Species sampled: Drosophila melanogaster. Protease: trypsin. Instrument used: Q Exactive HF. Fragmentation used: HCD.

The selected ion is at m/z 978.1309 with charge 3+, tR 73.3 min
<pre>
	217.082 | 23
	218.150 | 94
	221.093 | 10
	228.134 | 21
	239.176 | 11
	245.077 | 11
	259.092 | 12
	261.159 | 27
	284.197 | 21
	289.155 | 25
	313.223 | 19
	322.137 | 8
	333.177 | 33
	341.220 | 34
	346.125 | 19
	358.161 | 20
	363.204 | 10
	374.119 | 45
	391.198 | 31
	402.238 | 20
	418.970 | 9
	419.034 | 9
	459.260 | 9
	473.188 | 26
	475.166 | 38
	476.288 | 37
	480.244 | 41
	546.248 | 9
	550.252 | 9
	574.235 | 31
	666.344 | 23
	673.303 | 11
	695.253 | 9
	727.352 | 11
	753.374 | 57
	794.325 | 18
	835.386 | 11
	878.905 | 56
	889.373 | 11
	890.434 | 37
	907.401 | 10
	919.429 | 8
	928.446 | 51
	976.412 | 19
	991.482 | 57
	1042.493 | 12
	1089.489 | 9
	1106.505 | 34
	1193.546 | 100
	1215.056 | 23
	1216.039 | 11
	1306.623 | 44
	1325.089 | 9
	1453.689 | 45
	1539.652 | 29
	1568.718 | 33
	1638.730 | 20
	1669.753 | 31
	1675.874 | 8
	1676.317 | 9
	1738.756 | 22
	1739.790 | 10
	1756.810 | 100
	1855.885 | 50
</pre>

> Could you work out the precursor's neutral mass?
Neutral mass: 2931.371 Da; formula: (m/z − 1.00728) × 3.

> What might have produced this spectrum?
GILGYTDEEVVSTDFLSDTHSSVFDAK 99%

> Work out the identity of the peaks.
internal-TD at 217.082, y2 at 218.150, internal-GY at 221.093, internal-DE at 245.077, internal-EE at 259.092, internal-FL at 261.159, b3 at 284.197, a4 at 313.223, internal-GYT at 322.137, y3 at 333.177, b4 at 341.220, internal-TDE at 346.125, internal-EEV at 358.161, internal-DEE at 374.119, internal-DEEV at 473.188, internal-TDEE at 475.166, y4 at 480.244, y6 at 666.344, y13^2+ at 727.352, y7 at 753.374, y15^2+ at 835.386, y16^2+ at 878.905, y8 at 890.434, y17-H2O^2+ at 919.429, y17^2+ at 928.446, y9 at 991.482, y19^2+ at 1042.493, y10-NH3 at 1089.489, y10 at 1106.505, y11 at 1193.546, y22^2+ at 1215.056, y12 at 1306.623, y24^2+ at 1325.089, y13 at 1453.689, y14 at 1568.718, y15 at 1669.753, y16-NH3 at 1739.790, y16 at 1756.810, y17 at 1855.885

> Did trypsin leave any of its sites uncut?
The peptide contains none.

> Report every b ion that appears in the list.
b3 and b4.

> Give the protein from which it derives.
Glyceraldehyde-3-phosphate dehydrogenase 2 (Gapdh2, P07487), residues 269 to 295.

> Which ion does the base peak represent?
The peak at m/z 1193.546 is the ion y11, which here means the last 11 residues (SDTHSSVFDAK), charge 1+.